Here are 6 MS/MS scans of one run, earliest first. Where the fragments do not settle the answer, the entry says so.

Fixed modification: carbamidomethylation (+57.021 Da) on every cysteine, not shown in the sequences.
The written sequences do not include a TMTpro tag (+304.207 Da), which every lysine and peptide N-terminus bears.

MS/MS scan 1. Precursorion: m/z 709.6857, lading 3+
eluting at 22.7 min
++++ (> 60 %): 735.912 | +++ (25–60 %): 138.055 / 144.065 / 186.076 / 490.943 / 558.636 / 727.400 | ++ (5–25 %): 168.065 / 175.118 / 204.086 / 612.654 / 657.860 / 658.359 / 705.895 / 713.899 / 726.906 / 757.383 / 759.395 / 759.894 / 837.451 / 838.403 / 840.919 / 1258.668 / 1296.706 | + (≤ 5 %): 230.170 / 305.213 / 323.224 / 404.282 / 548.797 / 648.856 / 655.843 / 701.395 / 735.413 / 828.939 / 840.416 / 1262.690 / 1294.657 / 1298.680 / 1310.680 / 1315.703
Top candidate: VTSGSTTTTRR with O-linked sugar of composition HexNAc1Hex1NeuAc1 (+656.228 Da); the site is not settled
Match probability: 90%
Observed mass: 2126.035 Da
Peak assignments: y1 = 175.12; y6 = 735.41; b1 = 404.28; b10 = 1296.71; b10²⁺ = 648.86; HexNAc fragment oxonium = 138.06; HexNAc fragment oxonium = 144.07; HexNAc-2H2O oxonium = 168.07; HexNAc-H2O oxonium = 186.08; HexNAc oxonium = 204.09; Y0³⁺ = 490.94; Y1³⁺ = 558.64; Y0²⁺ = 735.91; whole tag = 305.21

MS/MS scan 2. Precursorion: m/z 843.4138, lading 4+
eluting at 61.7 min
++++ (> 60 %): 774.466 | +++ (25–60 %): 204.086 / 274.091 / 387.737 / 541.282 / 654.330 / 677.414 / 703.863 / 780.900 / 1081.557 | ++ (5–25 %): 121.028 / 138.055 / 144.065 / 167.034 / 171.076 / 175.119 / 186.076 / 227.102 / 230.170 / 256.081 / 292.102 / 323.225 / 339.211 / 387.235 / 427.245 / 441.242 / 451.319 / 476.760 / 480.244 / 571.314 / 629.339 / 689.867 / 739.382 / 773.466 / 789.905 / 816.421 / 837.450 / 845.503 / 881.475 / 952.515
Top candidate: no peptide assigned
Observed mass: 3369.626 Da

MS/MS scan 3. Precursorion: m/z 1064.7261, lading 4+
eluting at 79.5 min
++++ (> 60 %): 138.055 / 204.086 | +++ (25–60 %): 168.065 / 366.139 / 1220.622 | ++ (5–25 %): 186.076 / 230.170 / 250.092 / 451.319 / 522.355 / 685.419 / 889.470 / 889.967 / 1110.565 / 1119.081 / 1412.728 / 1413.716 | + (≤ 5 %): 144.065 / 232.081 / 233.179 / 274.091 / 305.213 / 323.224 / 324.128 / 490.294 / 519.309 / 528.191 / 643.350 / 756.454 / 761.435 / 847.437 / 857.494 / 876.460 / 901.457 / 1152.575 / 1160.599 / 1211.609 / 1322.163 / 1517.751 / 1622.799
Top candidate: VDLEDFENNTAYAK carrying about 2019 Da of N-glycan of unsettled composition
Match probability: 90%
Observed mass: 4254.875 Da
Peak assignments: y1 = 451.32; y2 = 522.36; y3 = 685.42; y4 = 756.45; b2 = 519.31; b4 = 761.44; b5 = 876.46; b7 = 1152.58; HexNAc fragment oxonium = 138.06; HexNAc fragment oxonium = 144.07; HexNAc-2H2O oxonium = 168.07; HexNAc-H2O oxonium = 186.08; HexNAc oxonium = 204.09; NeuAc-H2O oxonium = 274.09; HexHexNAc oxonium = 366.14; Hex2HexNAc oxonium = 528.19; Y0²⁺ = 1119.08; Y1²⁺ = 1220.62; Y2²⁺ = 1322.16; whole tag = 305.21

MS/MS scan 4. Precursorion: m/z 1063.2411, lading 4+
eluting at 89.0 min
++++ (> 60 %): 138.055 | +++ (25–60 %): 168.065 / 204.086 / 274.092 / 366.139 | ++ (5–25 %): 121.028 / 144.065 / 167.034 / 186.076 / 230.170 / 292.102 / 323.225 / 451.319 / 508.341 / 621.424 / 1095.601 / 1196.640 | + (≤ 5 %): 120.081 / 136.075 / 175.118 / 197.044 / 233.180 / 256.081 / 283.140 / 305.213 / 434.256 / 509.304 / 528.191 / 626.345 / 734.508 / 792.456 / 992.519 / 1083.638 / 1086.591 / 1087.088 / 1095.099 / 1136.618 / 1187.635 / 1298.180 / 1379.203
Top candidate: EAGNITTDGYEILGK, glycosylated (about 2061 Da of glycan, composition uncertain)
Match probability: 90%
Observed mass: 4248.935 Da
Peak assignments: y1 = 451.32; y2 = 508.34; y3 = 621.42; y4 = 734.51; y7 = 1083.64; b1 = 434.26; HexNAc fragment oxonium = 138.06; HexNAc fragment oxonium = 144.07; HexNAc-2H2O oxonium = 168.07; HexNAc-H2O oxonium = 186.08; HexNAc oxonium = 204.09; HexHexNAc oxonium = 366.14; Hex2HexNAc oxonium = 528.19; Y0²⁺ = 1095.10; Y1²⁺ = 1196.64; Y2²⁺ = 1298.18; Y3²⁺ = 1379.20; immonium Y = 136.08; whole tag = 305.21; Y0²⁺ isotope = 1095.60

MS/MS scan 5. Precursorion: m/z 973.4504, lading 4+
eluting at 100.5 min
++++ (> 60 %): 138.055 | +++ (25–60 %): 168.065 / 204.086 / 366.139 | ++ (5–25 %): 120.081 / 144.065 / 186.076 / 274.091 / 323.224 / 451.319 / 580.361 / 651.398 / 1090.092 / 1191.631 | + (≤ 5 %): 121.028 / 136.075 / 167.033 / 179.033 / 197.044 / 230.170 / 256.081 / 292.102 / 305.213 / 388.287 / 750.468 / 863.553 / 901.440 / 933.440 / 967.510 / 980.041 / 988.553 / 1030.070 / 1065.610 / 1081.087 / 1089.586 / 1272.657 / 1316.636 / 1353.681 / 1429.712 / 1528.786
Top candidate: N(HexNAc4Hex5NeuAc1)MTLFSDLVAEK with an M+1 precursor
Match probability: 90%
Chemical formula: C149[13C]14H267N21[15N]4O79S
Calculated mass: 3888.7716 Da
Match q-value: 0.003
Species: Homo sapiens
Observed mass: 3889.772 Da (M+1 peak)
Peak assignments: y1 = 451.32; y2 = 580.36; y3 = 651.40; y4 = 750.47; y5 = 863.55; y7 = 1065.61; HexNAc fragment oxonium = 138.06; HexNAc fragment oxonium = 144.07; HexNAc-2H2O oxonium = 168.07; HexNAc-H2O oxonium = 186.08; HexNAc oxonium = 204.09; NeuAc-H2O oxonium = 274.09; NeuAc oxonium = 292.10; HexHexNAc oxonium = 366.14; Y0²⁺ = 988.55; Y1²⁺ = 1090.09; Y2²⁺ = 1191.63; Y3²⁺ = 1272.66; Y4²⁺ = 1353.68; immonium F = 120.08; whole tag = 305.21

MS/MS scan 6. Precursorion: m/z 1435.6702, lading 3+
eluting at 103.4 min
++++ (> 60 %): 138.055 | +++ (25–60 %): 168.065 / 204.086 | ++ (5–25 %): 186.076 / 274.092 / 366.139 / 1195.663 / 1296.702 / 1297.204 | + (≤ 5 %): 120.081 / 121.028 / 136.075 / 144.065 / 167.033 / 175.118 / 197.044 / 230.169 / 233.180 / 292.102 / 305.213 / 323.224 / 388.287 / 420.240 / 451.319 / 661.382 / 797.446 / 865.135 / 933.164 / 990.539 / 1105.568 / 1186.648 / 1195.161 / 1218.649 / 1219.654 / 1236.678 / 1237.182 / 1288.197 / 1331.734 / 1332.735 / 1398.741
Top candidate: DLQSLEDILHQVEN(HexNAc4Hex5NeuAc1)K with an M+2 precursor
Match probability: 90%
Chemical formula: C165[13C]14H294N28[15N]4O87
Calculated mass: 4301.9916 Da
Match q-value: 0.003
Species: Homo sapiens
Observed mass: 4303.989 Da (M+2 peak)
Peak assignments: y1 = 451.32; b1 = 420.24; b3 = 661.38; b6 = 990.54; b7 = 1105.57; b8 = 1218.65; b9 = 1331.73; HexNAc fragment oxonium = 138.06; HexNAc fragment oxonium = 144.07; HexNAc-2H2O oxonium = 168.07; HexNAc-H2O oxonium = 186.08; HexNAc oxonium = 204.09; NeuAc-H2O oxonium = 274.09; NeuAc oxonium = 292.10; HexHexNAc oxonium = 366.14; Y0²⁺ = 1195.16; Y1²⁺ = 1296.70; whole tag = 305.21; Y0²⁺ isotope = 1195.66; b8 isotope = 1219.65; Y1²⁺ isotope = 1297.20; b9 isotope = 1332.74

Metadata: organism=Homo sapiens. Enzymatic digestion was performed using trypsin. MS instrument: Orbitrap Exploris 480 | fragmentation: HCD.